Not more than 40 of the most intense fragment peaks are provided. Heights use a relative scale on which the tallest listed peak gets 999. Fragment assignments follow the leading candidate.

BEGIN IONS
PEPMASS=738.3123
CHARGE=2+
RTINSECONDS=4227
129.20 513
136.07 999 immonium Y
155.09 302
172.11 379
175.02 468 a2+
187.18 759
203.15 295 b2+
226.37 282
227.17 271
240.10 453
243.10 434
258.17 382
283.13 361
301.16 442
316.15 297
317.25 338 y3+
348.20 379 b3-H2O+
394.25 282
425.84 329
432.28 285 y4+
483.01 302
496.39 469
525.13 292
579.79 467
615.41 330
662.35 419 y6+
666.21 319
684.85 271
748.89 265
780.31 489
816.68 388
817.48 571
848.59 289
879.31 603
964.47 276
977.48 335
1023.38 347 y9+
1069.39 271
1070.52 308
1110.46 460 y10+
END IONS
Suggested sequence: DSYSFDVDDDGLK - 99%
Modifications: none
Chemical formula: C63H90N14O27
Theoretical neutral mass: 1474.6100 Da
Protein: Proline--tRNA ligase (proS, A0QVM0)
Species: Mycolicibacterium smegmatis

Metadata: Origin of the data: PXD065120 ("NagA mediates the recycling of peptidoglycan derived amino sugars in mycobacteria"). The sample was prepared from Mycolicibacterium smegmatis. Digestion enzyme: trypsin. Instrument: Orbitrap Fusion. MS2 resolution: low (0.5 m/z tolerance).